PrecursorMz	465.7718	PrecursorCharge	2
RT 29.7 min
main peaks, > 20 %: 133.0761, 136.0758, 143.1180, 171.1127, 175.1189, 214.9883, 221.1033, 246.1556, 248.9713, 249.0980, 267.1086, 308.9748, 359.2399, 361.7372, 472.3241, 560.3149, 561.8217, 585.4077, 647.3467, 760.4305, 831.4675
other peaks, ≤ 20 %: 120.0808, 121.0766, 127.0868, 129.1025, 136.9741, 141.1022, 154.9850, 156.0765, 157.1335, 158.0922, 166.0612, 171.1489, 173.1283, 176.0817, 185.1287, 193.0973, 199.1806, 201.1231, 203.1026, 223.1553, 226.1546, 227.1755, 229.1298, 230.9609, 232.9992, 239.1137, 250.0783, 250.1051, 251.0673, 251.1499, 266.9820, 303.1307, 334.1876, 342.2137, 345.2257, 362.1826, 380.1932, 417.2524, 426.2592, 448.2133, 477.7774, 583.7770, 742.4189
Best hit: VALSSQVAR
Probability correct: 99%
Modifications: none; Monoisotopic mass: 929.5294 Da; Error: -0.4 ppm; Explained intensity: 28%; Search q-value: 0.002; Source protein: Arginine--tRNA ligase (argS, A0A918PXF8); Species: Echinicola pacifica; Order not fixed by the main ion series: S5-Q6
Peak labels:
143.1180 a2
158.0922 y1-17
171.1127 b2
175.1189 y1
229.1298 y2-17
246.1556 y2
303.1307 SSQ internal
345.2257 y3
560.3149 y5
647.3467 y6
742.4189 y7-18
760.4305 y7
831.4675 y8

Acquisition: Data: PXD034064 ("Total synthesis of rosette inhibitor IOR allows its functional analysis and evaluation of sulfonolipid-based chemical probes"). Peptides were generated by digestion with trypsin.